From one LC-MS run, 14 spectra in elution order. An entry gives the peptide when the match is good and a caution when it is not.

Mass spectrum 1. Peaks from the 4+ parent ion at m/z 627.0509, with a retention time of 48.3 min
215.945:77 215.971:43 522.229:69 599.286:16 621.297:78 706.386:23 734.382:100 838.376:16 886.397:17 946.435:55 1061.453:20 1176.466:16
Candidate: RSYDVLPPAMAKDDPYSAHTDR - 0.90
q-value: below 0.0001
Peaks accounted for: b4 522.229 | y5 599.286 | b5 621.297 | a6 706.386 | b6 734.382 | y16²⁺ 886.397 | y8 946.435 | y9 1061.453

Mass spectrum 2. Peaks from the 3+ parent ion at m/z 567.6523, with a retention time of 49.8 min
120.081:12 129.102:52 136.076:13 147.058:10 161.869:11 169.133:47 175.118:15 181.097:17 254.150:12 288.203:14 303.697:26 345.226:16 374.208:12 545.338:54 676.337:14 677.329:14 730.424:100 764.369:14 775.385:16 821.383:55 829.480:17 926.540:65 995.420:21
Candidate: TGKIM[Oxidation]EVPVGQSLIGR - 0.90
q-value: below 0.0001
Peaks accounted for: y1 175.118 | int(PVG) 254.150 | y3 345.226 | y5 545.338 | b6 676.337 | y7 730.424 | y8 829.480 | y9 926.540

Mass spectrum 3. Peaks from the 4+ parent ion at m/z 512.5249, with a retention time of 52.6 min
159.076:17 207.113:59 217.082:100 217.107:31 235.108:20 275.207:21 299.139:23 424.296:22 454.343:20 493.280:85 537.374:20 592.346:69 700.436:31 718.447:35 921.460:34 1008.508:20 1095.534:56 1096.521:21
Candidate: KVLITYYASSDDVVSMKK - 0.90
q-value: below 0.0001
Peaks accounted for: int(AS) 159.076 | int(YA-CO) 207.113 | int(YA) 235.108 | y2 275.207 | b4 454.343 | y4 493.280 | b5-H2O 537.374 | y5 592.346 | b6-H2O 700.436 | b6 718.447 | y8 921.460 | y9 1008.508 | y10 1095.534

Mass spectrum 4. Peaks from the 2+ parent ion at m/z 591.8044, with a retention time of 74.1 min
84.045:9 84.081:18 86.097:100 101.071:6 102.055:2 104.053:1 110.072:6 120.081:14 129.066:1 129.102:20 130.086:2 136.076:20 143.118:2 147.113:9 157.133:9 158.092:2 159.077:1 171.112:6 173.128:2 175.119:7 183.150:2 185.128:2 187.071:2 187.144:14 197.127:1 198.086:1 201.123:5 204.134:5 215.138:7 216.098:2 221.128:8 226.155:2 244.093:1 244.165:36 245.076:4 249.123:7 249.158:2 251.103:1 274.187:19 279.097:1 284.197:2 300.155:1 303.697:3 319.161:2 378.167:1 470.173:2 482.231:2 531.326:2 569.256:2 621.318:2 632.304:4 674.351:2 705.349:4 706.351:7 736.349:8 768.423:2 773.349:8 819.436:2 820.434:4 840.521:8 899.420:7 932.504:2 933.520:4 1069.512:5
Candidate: LGLYDYVDPK - 0.99
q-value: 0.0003
Peaks accounted for: immonium K-NH3 84.081 | immonium L/I 86.097 | y1-H2O 129.102 | y1-NH3 130.086 | immonium Y 136.076 | a2 143.118 | y1 147.113 | b2 171.112 | y2-H2O 226.155 | y2 244.165 | int(YD-CO) 251.103 | int(YD) 279.097 | b3 284.197 | int(DYV) 378.167 | y5 621.318 | y6 736.349 | y7 899.420 | y9 1069.512

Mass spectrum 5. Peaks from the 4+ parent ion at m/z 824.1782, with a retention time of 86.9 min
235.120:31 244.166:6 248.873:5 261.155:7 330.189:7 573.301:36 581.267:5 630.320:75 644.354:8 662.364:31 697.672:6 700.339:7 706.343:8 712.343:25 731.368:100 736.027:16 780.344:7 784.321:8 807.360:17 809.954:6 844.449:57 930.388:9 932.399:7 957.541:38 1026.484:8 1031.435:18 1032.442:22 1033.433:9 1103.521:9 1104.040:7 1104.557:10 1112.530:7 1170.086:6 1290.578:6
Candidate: HPLLSNPIANDLHFEHDTTAILITGPNTGGK - 0.90
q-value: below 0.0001
Peaks accounted for: b2 235.120 | y3 261.155 | b3-H2O 330.189 | y6 573.301 | y7 630.320 | b6-H2O 644.354 | b6 662.364 | y8 731.368 | y9 844.449 | y10 957.541 | b18²⁺ 1026.484 | b20-H2O²⁺ 1103.521 | b20-NH3²⁺ 1104.040 | b20²⁺ 1112.530

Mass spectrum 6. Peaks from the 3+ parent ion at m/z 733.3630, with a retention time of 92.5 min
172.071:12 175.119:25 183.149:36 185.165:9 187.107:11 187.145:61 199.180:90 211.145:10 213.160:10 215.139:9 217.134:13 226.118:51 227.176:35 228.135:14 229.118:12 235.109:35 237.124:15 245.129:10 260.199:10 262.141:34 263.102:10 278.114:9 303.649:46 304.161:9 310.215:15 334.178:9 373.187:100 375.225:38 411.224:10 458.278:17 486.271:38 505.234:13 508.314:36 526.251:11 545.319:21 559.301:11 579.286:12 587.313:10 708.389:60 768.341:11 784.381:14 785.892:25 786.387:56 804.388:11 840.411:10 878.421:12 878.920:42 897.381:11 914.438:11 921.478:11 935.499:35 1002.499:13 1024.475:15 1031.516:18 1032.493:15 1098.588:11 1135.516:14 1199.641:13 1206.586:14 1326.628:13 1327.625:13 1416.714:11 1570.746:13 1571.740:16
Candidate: NGNPIAEDSTTYNIYAVIDK - 0.90
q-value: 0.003
Peaks accounted for: b2 172.071 | y2 262.141 | y3 375.225 | y5 545.319 | y6 708.389 | y9 1098.588 | y10 1199.641

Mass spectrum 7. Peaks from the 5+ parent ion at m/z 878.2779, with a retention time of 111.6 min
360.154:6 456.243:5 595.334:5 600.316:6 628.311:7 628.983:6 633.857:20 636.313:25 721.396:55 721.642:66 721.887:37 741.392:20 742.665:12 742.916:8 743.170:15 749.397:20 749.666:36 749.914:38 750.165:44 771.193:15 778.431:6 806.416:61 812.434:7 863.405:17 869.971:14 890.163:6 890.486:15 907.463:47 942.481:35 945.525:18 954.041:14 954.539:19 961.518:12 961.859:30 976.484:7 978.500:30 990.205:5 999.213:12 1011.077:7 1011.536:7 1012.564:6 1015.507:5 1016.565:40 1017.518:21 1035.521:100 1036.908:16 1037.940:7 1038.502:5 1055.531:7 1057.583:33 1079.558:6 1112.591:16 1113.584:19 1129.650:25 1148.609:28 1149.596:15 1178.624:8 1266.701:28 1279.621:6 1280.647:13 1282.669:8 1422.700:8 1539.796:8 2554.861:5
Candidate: VRQIIEFGNPKPLLATEIPEREHVDLIMLGATGLNAFER - 0.90
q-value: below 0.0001
Peaks accounted for: y5 636.313 | y6 749.397 | y7 806.416 | b23³⁺ 890.163 | y8 907.463 | b17-NH3²⁺ 945.525 | b17²⁺ 954.041 | b17²⁺+i 954.539 | b25³⁺ 961.518 | b25³⁺+i 961.859 | y9 978.500 | b26³⁺ 999.213 | y10-H2O 1017.518 | y10 1035.521 | b27³⁺ 1036.908 | b9 1057.583 | y11 1148.609 | y12 1279.621
Likely also present: FTELHLAEDILSAVAK [z=2] - b5 628.311 | b6 741.392 | b7 812.434 | y10 1016.565 | y11 1129.650 | y12 1266.701 | b11 1282.669 | b14 1539.796

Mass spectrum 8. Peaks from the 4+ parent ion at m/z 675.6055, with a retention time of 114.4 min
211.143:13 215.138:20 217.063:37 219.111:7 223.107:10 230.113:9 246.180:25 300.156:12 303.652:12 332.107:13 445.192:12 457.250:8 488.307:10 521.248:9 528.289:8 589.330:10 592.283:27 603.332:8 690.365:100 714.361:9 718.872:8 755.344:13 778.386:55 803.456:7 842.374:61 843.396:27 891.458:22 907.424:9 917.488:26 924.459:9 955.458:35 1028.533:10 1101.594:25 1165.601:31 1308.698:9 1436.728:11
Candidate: LGITQIVVTHDMQFAQNISDEIVK - 0.90
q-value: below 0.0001
Peaks accounted for: y2 246.180 | int(SDE) 332.107 | int(ISDE) 445.192 | y4 488.307 | b11²⁺ 589.330 | y15³⁺ 592.283 | y5 603.332 | y6 690.365 | y7 803.456 | y8 917.488 | b12 1308.698
Likely also present: GIELTEAFPIISYAQAM[Oxidation]R [z=3] - b3 300.156 | y4 521.248 | b7 714.361 | y6 755.344 | y7 842.374 | y8 955.458 | y10 1165.601

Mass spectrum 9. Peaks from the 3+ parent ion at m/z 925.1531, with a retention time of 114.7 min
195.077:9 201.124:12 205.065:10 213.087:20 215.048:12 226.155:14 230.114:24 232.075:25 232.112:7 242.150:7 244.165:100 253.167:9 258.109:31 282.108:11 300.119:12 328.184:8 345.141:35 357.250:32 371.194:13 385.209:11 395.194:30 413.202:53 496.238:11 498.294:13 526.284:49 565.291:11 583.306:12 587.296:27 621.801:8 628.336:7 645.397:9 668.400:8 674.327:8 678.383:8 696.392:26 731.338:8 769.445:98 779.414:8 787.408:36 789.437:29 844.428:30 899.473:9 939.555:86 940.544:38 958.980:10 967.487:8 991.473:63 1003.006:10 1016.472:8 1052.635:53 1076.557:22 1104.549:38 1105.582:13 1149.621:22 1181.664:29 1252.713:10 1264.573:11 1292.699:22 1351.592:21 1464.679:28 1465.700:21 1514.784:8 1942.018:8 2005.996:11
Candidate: IRGMESLGM[Oxidation]IC[Carbamidomethyl]SLQELGLPDSIIPK - 0.90
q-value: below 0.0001
Peaks accounted for: int(SL) 201.124 | int(GM[Oxidation]) 205.065 | int(PD) 213.087 | y2-H2O 226.155 | int(QE-CO) 230.114 | int(LQ) 242.150 | y2 244.165 | b2-NH3 253.167 | int(QE) 258.109 | int(PDS-H2O) 282.108 | int(PDS) 300.119 | y6-NH3²⁺ 328.184 | y3 357.250 | int(LQE) 371.194 | b7-H2O²⁺ 385.209 | int(LPDS) 413.202 | b9²⁺ 496.238 | int(PDSII) 526.284 | b5 587.296 | b6 674.327 | y7 769.445 | b7 787.408 | b8 844.428 | y9 939.555 | b9 991.473 | b18²⁺ 1003.006 | y10 1052.635 | a10 1076.557 | b10 1104.549 | y11 1181.664 | b11 1264.573 | y12-NH3 1292.699 | b12 1351.592 | b13 1464.679

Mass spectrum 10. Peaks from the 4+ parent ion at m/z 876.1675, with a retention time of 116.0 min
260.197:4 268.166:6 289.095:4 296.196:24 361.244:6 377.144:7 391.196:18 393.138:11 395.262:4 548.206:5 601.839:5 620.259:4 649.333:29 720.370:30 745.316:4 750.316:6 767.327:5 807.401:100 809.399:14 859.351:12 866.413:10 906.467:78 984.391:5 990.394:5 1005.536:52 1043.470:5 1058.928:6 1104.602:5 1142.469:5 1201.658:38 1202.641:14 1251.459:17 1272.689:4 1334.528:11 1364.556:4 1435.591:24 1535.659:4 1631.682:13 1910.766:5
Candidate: NLYNDFVTC[Carbamidomethyl]MNTDERQDIAPVVVSAC[Carbamidomethyl]QTLK - 0.99
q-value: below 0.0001
Peaks accounted for: y2 260.197 | int(APV) 268.166 | int(C[Carbamidomethyl]Q) 289.095 | int(PVV) 296.196 | y3 361.244 | int(NDF) 377.144 | b3 391.196 | int(YND) 393.138 | int(PVVV) 395.262 | b5 620.259 | y5 649.333 | y6 720.370 | b6-NH3 750.316 | b6 767.327 | y7 807.401 | b7 866.413 | y8 906.467 | y9 1005.536 | b17²⁺ 1058.928 | y10 1104.602 | b19-NH3²⁺ 1142.469 | y11 1201.658 | y12 1272.689

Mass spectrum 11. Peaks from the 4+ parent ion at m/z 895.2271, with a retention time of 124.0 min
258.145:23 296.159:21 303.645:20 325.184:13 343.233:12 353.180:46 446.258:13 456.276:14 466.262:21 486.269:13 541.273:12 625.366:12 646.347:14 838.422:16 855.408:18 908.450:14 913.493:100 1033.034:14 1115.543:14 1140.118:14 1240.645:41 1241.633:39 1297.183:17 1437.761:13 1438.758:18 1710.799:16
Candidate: EIAGLMLSGLISDTLLLKSPTTHASDPAVAEDLAK - 0.60 / something else - 0.40
Peaks accounted for: int(LSG) 258.145 | b3-H2O 296.159 | b4-H2O 353.180 | y4 446.258 | b5-H2O 466.262 | y6 646.347 | y17²⁺ 855.408 | y9 913.493 | y11 1115.543 | y24²⁺ 1240.645 | y25²⁺ 1297.183

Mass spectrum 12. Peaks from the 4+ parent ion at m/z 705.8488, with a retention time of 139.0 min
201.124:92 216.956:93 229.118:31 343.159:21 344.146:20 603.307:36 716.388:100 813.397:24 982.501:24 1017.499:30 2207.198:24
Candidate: DINLSDYFFQNAIIAGGPASVTTYDK - 0.60 / something else - 0.40
Peaks accounted for: a2 201.124 | b2 229.118 | b3 343.159 | y7 813.397

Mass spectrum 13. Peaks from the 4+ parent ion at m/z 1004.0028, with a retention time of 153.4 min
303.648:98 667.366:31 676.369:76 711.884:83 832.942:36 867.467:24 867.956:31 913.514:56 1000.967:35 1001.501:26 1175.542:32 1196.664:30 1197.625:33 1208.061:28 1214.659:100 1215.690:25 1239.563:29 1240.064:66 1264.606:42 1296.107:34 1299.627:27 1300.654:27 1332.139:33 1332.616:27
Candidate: RTVALSGLDTLSHALESYVSVMASDFTRPWSM[Oxidation]EAIR - 0.40 / RTVALSGLDTLSHALESYVSVM[Oxidation]ASDFTRPWSMEAIR - 0.15 / something else - 0.45
Positional isomers that this scan does not fully resolve.
Peaks accounted for under the best match: b13-H2O²⁺ 667.366 | b13²⁺ 676.369 | b14²⁺ 711.884 | b16²⁺ 832.942 | b17-H2O²⁺ 867.467 | b17-NH3²⁺ 867.956 | b9 913.514 | b12-H2O 1196.664 | b12-NH3 1197.625 | b12 1214.659 | y21²⁺ 1239.563 | y21²⁺+i 1240.064 | y22²⁺ 1296.107

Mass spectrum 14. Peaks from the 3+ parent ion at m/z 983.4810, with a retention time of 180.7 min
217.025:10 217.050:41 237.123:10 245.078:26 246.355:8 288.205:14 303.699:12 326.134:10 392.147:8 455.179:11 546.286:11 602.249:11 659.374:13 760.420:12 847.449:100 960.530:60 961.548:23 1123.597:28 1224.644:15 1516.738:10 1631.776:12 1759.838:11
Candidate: EVDEFLDDIIKDYETYISTIEELR - 0.90
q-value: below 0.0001
Peaks accounted for: int(DE) 245.078 | y2 288.205 | b3-H2O 326.134 | int(DEF) 392.147 | b4-H2O 455.179 | y4 546.286 | b5-H2O 602.249 | y5 659.374 | y6 760.420 | y7 847.449 | y8 960.530 | y9 1123.597 | y10 1224.644 | y12 1516.738 | y13 1631.776

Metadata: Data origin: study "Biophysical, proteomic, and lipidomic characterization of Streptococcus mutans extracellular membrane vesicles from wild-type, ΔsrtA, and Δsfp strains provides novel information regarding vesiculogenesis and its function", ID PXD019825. Derived from Streptococcus mutans serotype C. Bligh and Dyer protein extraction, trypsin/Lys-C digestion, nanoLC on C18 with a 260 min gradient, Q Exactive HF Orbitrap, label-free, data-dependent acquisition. Recorded for this sample: material: cytoplasmic membrane; medium: Terleckyj defined medium; genotype: srtA deletion. The enzyme used for digestion was trypsin. The experiment used Q Exactive HF as its mass spectrometer.